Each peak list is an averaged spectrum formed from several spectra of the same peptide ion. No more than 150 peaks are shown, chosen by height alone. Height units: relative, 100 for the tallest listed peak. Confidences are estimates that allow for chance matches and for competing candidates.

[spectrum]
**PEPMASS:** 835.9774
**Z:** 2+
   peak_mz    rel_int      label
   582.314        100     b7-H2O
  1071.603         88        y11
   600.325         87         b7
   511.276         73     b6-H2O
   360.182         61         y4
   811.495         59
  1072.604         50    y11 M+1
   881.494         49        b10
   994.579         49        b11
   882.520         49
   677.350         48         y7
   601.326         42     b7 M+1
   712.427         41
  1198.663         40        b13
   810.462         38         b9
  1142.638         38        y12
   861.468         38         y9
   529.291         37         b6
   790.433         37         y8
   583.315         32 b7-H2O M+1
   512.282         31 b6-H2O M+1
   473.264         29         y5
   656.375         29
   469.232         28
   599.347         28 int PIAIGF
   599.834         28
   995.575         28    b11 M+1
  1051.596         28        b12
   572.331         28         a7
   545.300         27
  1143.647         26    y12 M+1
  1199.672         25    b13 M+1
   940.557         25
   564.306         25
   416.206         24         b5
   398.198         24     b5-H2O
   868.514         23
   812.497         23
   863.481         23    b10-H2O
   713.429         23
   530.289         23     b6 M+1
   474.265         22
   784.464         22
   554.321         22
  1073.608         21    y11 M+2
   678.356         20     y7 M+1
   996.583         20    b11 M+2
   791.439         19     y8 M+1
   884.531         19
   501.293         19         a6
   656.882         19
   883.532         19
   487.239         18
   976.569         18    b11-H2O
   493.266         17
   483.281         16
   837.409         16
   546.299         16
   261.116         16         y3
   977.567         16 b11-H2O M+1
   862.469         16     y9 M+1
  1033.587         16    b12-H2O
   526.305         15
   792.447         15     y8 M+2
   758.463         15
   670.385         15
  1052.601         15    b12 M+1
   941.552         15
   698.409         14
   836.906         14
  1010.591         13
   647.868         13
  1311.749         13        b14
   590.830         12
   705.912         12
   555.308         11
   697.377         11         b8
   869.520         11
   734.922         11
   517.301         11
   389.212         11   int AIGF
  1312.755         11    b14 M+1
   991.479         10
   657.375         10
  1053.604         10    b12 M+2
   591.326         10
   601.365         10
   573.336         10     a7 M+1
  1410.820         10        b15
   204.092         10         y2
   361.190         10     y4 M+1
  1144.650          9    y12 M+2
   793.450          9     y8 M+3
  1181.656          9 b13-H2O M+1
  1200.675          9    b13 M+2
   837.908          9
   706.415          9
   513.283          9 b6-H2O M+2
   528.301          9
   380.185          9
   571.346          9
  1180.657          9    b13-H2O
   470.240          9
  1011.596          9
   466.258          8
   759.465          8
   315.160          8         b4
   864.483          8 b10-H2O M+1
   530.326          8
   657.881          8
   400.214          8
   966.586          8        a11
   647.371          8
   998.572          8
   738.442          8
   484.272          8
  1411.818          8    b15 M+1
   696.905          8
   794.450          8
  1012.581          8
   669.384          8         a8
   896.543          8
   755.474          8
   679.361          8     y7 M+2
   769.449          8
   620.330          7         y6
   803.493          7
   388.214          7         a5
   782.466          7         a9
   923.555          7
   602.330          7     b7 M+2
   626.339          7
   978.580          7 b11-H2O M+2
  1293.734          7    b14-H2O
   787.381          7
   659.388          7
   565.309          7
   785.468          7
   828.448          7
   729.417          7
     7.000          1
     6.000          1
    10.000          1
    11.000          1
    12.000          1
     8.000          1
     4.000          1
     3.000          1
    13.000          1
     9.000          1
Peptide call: GSLGTIAPIAIGFIVGAN - almost certain
PTMs: none; Molecular formula: C77H127N19O22; Monoisotopic mass: 1669.9403 Da; Matched intensity: 61%; Stretches of unproven order: G1-G4, A17-N18

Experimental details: The analysed material came from Zea mays. Fragmented using CID.